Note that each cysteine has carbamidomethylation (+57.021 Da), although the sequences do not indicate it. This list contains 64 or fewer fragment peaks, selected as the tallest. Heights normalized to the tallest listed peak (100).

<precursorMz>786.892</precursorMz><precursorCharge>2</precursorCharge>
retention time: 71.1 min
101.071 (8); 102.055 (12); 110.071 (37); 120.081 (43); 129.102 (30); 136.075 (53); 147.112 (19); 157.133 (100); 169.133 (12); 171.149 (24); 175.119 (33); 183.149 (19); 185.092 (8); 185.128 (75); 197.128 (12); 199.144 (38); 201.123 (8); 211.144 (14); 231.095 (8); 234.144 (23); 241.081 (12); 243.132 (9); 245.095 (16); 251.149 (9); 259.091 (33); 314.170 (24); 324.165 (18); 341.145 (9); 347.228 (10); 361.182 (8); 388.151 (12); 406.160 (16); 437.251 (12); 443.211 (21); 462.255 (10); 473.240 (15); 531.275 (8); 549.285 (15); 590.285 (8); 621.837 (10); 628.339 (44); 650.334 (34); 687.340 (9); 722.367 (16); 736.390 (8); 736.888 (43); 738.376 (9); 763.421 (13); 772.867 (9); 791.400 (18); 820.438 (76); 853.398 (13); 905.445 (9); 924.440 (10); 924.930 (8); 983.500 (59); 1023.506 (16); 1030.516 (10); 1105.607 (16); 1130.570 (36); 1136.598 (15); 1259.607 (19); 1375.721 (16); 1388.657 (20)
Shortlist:
* AIEEFYGLTSDISK 99%
PTMs: none; Monoisotopic mass: 1571.7719 Da; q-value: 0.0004; Observed mass: 1571.769 Da; Cleavage: one end was not made by the enzyme
Labelled peaks: 147.112 y1; 234.144 y2; 347.228 y3; 462.255 y4; 549.285 y5; 650.334 y6; 763.421 y7; 820.438 y8; 983.500 y9; 1130.570 y10; 1259.607 y11; 1388.657 y12; 185.128 b2; 314.170 b3; 443.211 b4; 590.285 b5; 129.102 y1-H2O; 531.275 y5-H2O; 905.445 b8-H2O; 157.133 a2; 201.123 int. IS; 231.095 int. EE-CO; 241.081 int. EE-H2O; 243.132 int. IE; 259.091 int. EE; 388.151 int. EEF-H2O; 406.160 int. EEF; 102.055 imm(E); 120.081 imm(F); 136.075 imm(Y)

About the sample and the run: The sample material stems from Homo sapiens. Sample conditions: material: cells; treatment: bait: FLAG-S-USP46; extract: tandem affinity purification (anti-FLAG then S-protein). Cleavage enzyme: trypsin. Acquired on Q Exactive with HCD.